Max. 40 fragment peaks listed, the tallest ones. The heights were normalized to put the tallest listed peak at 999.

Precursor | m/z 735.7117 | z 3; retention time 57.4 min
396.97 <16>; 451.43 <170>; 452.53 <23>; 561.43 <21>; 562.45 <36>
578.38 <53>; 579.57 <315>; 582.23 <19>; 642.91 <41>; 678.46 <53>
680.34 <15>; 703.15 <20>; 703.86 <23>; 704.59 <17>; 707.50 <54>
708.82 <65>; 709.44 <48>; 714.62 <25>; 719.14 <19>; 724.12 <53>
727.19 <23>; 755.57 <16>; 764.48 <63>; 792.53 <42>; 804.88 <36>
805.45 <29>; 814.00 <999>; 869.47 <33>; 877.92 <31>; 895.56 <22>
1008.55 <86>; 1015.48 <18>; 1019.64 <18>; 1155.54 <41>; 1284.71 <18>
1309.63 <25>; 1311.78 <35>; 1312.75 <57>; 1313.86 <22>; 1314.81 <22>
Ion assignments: y1 +K[+304.2071] (451.43), y2 +Q (579.57), y3 +V (678.46), y4 +N (792.53), b6 (895.56), b7 +L (1008.55), b8 +M[+15.9949] (1155.54), b8^2 (578.38), b9 +E (1284.71), b9^2 (642.91), b10^2 +E (707.50), b12^2 +NV (814.00), b13^2 +Q (877.92), y2-H2O (561.43), y2-NH3 (562.45), b12-H2O^2 (804.88), y1 iso1 (452.53)
ID: [+304.2071]-SGTEDTLM[+15.9949]EENVQK[+304.2071] (secure)
PTMs: a TMTpro tag on the N-terminus, oxidation on M8 and a TMTpro tag on K14
Organism: Mus musculus
Residues whose order the peaks leave open: S1-T6

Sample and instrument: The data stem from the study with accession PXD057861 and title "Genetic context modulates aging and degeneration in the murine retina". Sampled organism(s): Mus musculus. Experimental condition: material: retina; mixed conditions: nine mouse strains at 4, 12 and 18 months, both sexes, plus pooled carrier channel. Peptides were produced with trypsin as the protease. Fragmentation by CID; spectra measured on Orbitrap Eclipse. Fragment masses are of low resolution, good to about 0.5 m/z.